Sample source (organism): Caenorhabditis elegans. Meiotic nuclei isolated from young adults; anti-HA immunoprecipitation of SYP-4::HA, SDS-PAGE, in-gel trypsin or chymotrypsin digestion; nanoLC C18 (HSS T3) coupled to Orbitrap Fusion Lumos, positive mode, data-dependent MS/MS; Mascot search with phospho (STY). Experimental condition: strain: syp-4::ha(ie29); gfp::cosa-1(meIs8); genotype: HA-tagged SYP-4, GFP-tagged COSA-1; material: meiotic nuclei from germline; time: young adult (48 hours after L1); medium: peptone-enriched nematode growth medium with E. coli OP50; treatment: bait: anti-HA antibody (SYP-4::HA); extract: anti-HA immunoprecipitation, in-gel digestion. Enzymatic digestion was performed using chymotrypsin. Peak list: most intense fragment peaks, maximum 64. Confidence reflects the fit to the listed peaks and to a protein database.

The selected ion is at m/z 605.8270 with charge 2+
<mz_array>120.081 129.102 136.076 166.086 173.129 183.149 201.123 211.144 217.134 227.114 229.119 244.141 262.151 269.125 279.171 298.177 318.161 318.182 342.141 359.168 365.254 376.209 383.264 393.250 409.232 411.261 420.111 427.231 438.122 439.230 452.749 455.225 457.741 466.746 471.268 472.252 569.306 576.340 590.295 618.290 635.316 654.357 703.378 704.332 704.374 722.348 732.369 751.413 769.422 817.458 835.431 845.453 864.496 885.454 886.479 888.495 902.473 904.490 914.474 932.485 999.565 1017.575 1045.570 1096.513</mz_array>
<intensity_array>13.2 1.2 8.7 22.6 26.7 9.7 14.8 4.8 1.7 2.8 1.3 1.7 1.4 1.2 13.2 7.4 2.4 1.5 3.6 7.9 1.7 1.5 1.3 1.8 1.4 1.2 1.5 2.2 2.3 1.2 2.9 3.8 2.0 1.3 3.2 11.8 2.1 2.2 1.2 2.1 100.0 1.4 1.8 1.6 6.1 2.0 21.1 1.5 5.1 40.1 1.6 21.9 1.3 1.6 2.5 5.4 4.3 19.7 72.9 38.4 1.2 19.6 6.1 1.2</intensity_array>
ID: SRDIYPISLF
Certainty: confident, 99%
Modifications: none
Formula: C57H87N13O16
Precursor error: +0.1 ppm
Share of listed intensity explained: 89%
Bond coverage: 8 of 9
Protein: RNA polymerase I associated factor, A49-like protein (rpoa-49, Q95X83)
Measured neutral mass: 1209.639 Da
Peaks accounted for: 120.08 F immonium, 136.08 Y immonium, 166.09 y1, 173.13 int(IS-CO), 183.15 int(PI-CO), 201.12 int(IS), 211.14 int(PI), 227.11 b2-NH3, 229.12 int(DI), 244.14 b2, 279.17 y2, 298.18 int(PIS), 318.16 b5(2+), 342.14 b3-NH3, 359.17 b3, 411.26 int(PISL), 455.23 b4-NH3, 457.74 b8-H2O(2+), 466.75 b8(2+), 472.25 b4, 576.34 y5, 618.29 b5-NH3, 635.32 b5, 704.37 a6, 732.37 b6, 817.46 a7, 845.45 b7, 904.49 a8, 914.47 b8-H2O, 932.49 b8, 1017.58 a9, 1045.57 b9